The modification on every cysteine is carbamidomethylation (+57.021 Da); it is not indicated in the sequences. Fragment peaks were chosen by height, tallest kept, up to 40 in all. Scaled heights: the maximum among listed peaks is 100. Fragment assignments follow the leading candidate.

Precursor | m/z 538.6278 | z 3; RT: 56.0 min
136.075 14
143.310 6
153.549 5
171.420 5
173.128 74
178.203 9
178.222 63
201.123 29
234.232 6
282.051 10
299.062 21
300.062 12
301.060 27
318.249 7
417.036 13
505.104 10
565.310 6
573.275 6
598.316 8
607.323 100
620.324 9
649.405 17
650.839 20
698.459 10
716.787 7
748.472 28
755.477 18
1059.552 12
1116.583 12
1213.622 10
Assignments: 173.13: a2, 201.12: b2, 598.32: y11-18(2+), 607.32: y11(2+), 650.84: y12(2+), 698.46: y5, 755.48: y6, 1059.55: y9, 1116.58: y10, 1213.62: y11
Top candidate: SILSPGGSCGPIK[GG]VK (confidence 0.85); else SILSPGGSCGPIKVK[GG] (confidence 0.15)
Chemical formula: C69H120N20O22S
Calculated mass: 1612.8607 Da
Mass error: +0.6 ppm
Bonds covered: 7 of 14
Protein's organism: Homo sapiens
Observed mass: 1612.862 Da
Residues whose order the peaks leave open: S1-I2, G7-C9, P11-K15

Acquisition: The material is from Homo sapiens. The sample: strain: HEK293T; material: cells; genotype: mysterin RZ finger mutant (H4509A) overexpression; extract: K-ε-GG ubiquitin remnant peptide enrichment. The sample was digested using trypsin. Fragmentation: HCD; instrument: Orbitrap Fusion Lumos.